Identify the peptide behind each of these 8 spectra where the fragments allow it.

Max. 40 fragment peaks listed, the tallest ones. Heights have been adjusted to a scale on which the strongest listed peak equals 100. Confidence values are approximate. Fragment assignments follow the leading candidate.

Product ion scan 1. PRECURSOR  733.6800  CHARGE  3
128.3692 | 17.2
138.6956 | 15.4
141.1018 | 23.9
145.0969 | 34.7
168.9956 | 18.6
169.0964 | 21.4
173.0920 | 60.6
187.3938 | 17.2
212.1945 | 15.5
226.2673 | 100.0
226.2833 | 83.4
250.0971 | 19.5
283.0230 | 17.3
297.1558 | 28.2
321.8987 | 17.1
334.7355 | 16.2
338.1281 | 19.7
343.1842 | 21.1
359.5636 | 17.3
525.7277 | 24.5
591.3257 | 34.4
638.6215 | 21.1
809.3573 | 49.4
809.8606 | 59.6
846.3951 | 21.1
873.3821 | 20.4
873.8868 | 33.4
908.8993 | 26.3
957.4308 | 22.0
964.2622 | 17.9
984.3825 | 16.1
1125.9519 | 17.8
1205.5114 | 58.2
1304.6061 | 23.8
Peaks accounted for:
y5	591.3257
y9	1205.5114
y10	1304.6061
y13++	809.3573
y15++	873.3821
y16++	908.8993
y17++	957.4308
y17+++	638.6215
b2	173.0920
y8-H2O++	525.7277
a2	145.0969
int. PAGA	297.1558
y13++ isotope	809.8606
y15++ isotope	873.8868
Peptide matches: {"TALPAGAPESVHW[+15.9949]C[+57.0215]DFPATR": 0.35, "another sequence or form": 0.65}

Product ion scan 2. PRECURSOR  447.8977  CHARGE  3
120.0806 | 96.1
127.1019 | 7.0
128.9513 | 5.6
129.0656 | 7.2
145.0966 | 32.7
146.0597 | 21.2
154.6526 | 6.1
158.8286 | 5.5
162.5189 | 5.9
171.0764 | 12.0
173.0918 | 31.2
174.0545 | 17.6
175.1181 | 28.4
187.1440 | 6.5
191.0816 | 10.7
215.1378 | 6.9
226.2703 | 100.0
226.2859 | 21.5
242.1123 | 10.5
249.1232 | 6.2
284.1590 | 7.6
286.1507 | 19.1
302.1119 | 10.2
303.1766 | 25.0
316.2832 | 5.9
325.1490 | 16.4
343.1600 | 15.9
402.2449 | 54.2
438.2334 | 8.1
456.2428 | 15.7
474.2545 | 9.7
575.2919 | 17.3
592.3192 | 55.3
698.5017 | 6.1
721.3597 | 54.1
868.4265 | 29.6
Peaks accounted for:
y1	175.1181
y2	303.1766
y3	402.2449
y4	592.3192
y5	721.3597
y6	868.4265
b2	173.0918
b5	474.2545
y2-NH3	286.1507
y4-NH3	575.2919
b3-H2O	242.1123
b4-H2O	343.1600
b5-H2O	456.2428
a2	145.0966
int. TL-CO	187.1440
int. TL	215.1378
Imm-F	120.0806
Peptide matches: {"TASTLFEW[+3.9949]VQR": 0.90}

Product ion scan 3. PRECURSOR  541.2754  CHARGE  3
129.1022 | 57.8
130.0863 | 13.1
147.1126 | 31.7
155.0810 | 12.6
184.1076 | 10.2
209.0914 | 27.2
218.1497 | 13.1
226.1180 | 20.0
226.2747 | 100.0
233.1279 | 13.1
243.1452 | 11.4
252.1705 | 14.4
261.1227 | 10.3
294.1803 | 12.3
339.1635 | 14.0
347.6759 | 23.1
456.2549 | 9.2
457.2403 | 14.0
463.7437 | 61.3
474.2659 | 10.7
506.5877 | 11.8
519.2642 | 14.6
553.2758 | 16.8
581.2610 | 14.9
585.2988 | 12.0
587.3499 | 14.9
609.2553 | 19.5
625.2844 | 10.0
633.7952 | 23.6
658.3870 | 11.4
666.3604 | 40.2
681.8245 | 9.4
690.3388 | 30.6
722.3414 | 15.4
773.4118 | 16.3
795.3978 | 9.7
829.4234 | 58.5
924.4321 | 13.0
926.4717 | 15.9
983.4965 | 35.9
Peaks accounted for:
y1	147.1126
y2	218.1497
y4	474.2659
y5	587.3499
y5++	294.1803
y6	658.3870
y7	773.4118
y8	924.4321
y9++	519.2642
y11++	633.7952
y12++	690.3388
b2	243.1452
b5	585.2988
y1-H2O	129.1022
y1-NH3	130.0863
y4-H2O	456.2549
y4-NH3	457.2403
y11-NH3++	625.2844
y12-NH3++	681.8245
b2-NH3	226.1180
Peptide matches: {"NKLNDLEDALQQAK, carrying a sodium ion in place of a proton (+21.982 Da) at an undetermined site": 0.90}

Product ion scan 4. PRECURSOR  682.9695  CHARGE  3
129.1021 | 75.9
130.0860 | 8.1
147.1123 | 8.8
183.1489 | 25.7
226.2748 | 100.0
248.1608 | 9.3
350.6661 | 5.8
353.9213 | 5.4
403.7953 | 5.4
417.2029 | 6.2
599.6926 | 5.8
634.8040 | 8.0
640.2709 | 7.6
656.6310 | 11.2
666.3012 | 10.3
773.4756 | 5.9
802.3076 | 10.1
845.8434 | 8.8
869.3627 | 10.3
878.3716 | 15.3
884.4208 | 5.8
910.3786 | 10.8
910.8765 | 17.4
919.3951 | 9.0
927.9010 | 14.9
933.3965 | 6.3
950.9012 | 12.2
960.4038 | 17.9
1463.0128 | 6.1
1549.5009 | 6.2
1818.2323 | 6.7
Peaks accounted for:
y1	147.1123
y2	248.1608
y11++	666.3012
y14++	845.8434
y15++	910.3786
y16+++	640.2709
b13++	802.3076
b16++	950.9012
y1-H2O	129.1021
y1-NH3	130.0860
y15-CH4SO++	878.3716
b8-NH3	960.4038
y15++ isotope	910.8765
Peptide matches: {"KVEEDDNFM[+15.9949]DLVNPVTK with a calcium ion in place of two protons (+37.947 Da) (unlocalised)": 0.40, "another sequence or form": 0.60}

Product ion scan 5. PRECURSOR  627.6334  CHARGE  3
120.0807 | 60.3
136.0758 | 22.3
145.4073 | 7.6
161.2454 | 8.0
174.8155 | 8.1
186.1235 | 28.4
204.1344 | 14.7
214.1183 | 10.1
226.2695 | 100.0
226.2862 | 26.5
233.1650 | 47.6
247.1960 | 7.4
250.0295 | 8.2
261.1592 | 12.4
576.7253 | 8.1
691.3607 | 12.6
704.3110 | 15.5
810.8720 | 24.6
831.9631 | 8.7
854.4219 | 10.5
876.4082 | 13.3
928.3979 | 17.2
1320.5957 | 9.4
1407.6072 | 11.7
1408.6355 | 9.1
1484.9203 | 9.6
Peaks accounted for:
y2	204.1344
y7	691.3607
y8	854.4219
y12	1320.5957
y13	1407.6072
y13++	704.3110
y15++	810.8720
b2	261.1592
b8	928.3979
y2-H2O	186.1235
a2	233.1650
int. NV	214.1183
Imm-F	120.0807
Imm-Y	136.0758
Peptide matches: {"FINVSTDEVYGETSLGK and a sodium ion in place of a proton (+21.982 Da), position not fixed by the fragments": 0.40, "another sequence or form": 0.60}

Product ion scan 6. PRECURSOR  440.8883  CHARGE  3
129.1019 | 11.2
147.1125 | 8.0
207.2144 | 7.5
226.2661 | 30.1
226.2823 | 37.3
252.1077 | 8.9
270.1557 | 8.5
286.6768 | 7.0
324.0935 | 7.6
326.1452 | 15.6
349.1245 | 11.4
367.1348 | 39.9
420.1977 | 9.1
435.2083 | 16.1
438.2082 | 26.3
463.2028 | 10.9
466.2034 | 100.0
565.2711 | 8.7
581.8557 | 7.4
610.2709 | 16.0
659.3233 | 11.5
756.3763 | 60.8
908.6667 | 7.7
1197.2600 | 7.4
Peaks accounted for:
y1	147.1125
y5	659.3233
y6	756.3763
b2	252.1077
b3	367.1348
b4	466.2034
b5	565.2711
y1-H2O	129.1019
b3-H2O	349.1245
a4	438.2082
parent-NH3+++	435.2083
int. PNN	326.1452
int. PNNH	463.2028
int. PNNHF	610.2709
Peptide matches: {"HNN[+0.9840]VVPNNHFK": 0.95}

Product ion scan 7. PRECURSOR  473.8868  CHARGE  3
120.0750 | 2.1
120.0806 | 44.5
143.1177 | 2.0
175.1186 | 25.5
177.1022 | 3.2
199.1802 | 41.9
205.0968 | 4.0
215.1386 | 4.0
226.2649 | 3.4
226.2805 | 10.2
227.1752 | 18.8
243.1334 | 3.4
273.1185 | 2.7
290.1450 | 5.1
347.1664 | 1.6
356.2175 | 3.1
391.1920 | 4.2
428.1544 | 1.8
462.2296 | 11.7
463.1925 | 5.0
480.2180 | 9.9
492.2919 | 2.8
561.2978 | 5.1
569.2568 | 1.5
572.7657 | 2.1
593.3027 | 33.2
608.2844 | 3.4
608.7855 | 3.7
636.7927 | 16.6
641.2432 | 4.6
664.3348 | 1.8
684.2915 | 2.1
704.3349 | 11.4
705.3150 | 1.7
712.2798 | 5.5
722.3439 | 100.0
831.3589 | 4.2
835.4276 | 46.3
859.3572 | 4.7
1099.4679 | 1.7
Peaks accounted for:
y1	175.1186
y2	290.1450
y3	391.1920
y4	462.2296
y5	561.2978
y10++	572.7657
y11++	608.2844
y12++	636.7927
b2	205.0968
b8	859.3572
y2-NH3	273.1185
a2	177.1022
a8	831.3589
Imm-F	120.0806
y11++ isotope	608.7855
Peptide matches: {"FGAVEDAFVATDR with a sodium ion in place of a proton (+21.982 Da) (unlocalised)": 0.90}

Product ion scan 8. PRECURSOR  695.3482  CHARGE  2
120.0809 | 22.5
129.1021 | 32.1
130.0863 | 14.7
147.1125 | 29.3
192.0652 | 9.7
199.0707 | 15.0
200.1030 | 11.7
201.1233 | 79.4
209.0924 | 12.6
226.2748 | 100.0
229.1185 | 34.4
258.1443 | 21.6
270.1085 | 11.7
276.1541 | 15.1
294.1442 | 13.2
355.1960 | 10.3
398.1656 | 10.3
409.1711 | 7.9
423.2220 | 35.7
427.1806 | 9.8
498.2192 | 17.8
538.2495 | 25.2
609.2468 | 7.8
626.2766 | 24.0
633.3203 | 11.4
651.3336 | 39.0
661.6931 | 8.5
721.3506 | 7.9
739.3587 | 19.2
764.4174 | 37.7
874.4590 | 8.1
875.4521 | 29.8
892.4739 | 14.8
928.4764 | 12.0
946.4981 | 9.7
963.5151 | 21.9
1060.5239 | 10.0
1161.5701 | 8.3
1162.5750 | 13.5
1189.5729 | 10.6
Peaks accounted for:
y1	147.1125
y2	276.1541
y3	423.2220
y4	538.2495
y5	651.3336
y6	764.4174
y7	892.4739
y8	963.5151
y10	1161.5701
b2	229.1185
b4	427.1806
b5	498.2192
b6	626.2766
b7	739.3587
y1-H2O	129.1021
y1-NH3	130.0863
y2-H2O	258.1443
y5-H2O	633.3203
y7-H2O	874.4590
y7-NH3	875.4521
y9-H2O	1060.5239
b3-H2O	294.1442
b4-H2O	409.1711
b6-NH3	609.2468
b7-H2O	721.3506
a2	201.1233
int. T[-18.0106]D	199.0707
int. AQ	200.1030
int. T[-18.0106]DA	270.1085
int. T[-18.0106]DAQ	398.1656
Imm-F	120.0809
Peptide matches: {"DLT[-18.0106]DAQILDFEK": 0.75, "DLTD[-18.0106]AQILDFEK": 0.15}
The site of the modification is ambiguous.

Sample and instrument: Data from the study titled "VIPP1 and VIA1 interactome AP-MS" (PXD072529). The study covers Synechocystis sp. PCC 6803 and Chlamydomonas reinhardtii. Conditions of this sample: extract: co-immunoprecipitation eluate, in-gel trypsin digest. The digestion used trypsin. Fragmentation was carried out by HCD.